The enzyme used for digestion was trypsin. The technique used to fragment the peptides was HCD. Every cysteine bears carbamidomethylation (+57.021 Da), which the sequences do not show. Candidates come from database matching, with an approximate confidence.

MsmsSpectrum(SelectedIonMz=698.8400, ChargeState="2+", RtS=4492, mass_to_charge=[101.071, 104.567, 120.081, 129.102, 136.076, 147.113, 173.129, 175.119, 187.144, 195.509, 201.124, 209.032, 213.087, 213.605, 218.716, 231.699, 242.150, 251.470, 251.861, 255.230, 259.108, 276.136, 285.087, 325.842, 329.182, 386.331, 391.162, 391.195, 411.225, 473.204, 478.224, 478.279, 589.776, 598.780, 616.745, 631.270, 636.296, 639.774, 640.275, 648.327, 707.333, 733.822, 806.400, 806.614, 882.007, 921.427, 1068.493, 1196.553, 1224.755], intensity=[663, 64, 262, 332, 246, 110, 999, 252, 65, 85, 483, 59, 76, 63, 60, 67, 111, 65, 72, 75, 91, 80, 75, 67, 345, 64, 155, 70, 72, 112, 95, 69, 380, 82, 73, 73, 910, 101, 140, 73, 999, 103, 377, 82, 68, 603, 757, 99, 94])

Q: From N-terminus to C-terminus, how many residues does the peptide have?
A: The peptide is 13 residues long.

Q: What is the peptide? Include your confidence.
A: SLQFDVAGTSSER
Estimated confidence: confident

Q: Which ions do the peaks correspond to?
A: immonium Q = 101.071 | immonium F = 120.081 | a2 = 173.129 | y1 = 175.119 | b2 = 201.124 | int LQ = 242.150 | int QF = 276.136 | b3 = 329.182 | int QFD = 391.162 | y3 = 391.195 | y4 = 478.224 | y11-H2O++ = 589.776 | y11++ = 598.780 | y6 = 636.296 | y7 = 707.333 | y8 = 806.400 | y9 = 921.427 | y10 = 1068.493 | y11 = 1196.553

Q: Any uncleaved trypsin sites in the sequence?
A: No, none.

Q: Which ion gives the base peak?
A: Ion: y7. m/z: 707.333. Corresponds to the last 7 residues (AGTSSER), charge 1+.

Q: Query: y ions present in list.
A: y1, y3, y4, y6, y7, y8, y9, y10 and y11.

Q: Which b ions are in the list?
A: b2 and b3.